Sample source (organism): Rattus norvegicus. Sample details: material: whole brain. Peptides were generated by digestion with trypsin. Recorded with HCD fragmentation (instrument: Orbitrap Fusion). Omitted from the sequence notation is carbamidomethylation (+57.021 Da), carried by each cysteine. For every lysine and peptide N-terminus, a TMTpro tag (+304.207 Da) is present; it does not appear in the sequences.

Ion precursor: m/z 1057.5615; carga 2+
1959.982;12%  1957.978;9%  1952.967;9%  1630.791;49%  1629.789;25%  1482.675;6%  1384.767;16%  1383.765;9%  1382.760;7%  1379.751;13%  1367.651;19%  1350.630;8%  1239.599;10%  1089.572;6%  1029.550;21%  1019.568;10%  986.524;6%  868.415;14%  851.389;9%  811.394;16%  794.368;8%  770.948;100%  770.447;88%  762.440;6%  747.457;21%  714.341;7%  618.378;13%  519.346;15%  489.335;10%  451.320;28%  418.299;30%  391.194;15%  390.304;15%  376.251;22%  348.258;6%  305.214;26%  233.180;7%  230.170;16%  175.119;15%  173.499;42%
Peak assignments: 175.119: y1 | 305.214: intact tag | 390.304: a1 | 391.194: y3 | 418.299: b1 | 519.346: b2 | 714.341: y6 | 747.457: b4 | 794.368: y7-NH3 | 811.394: y7 | 851.389: y8-NH3 | 868.415: y8 | 1019.568: b7 | 1239.599: y12 | 1350.630: y13-NH3 | 1367.651: y13 | 1382.760: b11-H2O | 1383.765: b11-H2O+i | 1482.675: y14
Call: LTLDQGSVQGPPPESER
Certainty: 0.90
Modifications: only the fixed ones
Elemental formula: C84[13C]7H149N23[15N]2O32
Error: +5.1 ppm
Share of listed intensity explained: 34%
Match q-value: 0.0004
Neutral mass: 2113.108 Da